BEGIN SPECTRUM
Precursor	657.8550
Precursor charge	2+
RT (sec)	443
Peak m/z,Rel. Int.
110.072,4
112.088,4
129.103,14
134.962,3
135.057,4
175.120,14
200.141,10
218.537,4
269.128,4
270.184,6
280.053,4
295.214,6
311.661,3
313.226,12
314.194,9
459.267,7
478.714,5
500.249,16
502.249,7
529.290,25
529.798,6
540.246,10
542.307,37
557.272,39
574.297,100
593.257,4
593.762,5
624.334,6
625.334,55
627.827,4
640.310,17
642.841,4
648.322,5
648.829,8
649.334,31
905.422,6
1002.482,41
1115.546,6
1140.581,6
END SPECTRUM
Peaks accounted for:
905.422	y8
1002.482	y9 +P
200.141	b2 +AK
313.226	b3 +L
129.103	y1-H2O
295.214	b3-H2O
649.334	parent-NH3++
Sequence: AKLPADDETVQK
Confidence: good, 90%
Elemental formula: C56H95N15O21; Precursor mass error: +9.7 ppm; Backbone bonds with an ion: 3 of 11; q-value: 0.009; Taxon: Acididesulfobacillus acetoxydans; Stretches of unproven order: A1-K2, A5-K12

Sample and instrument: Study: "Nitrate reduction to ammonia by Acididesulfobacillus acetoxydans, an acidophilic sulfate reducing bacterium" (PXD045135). Sample species: Acididesulfobacillus acetoxydans. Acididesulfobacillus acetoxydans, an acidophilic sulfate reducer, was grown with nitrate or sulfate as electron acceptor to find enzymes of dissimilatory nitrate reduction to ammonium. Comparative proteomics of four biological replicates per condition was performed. Sample conditions: strain: DSM 29876; material: cells; medium: anoxic basal medium with glycerol and yeast extract; time: mid-exponential phase; treatment: sulfate as electron acceptor (20 mM sulfate). Digestion: trypsin. The instrument in this experiment was Orbitrap Exploris 480; ions were fragmented by HCD.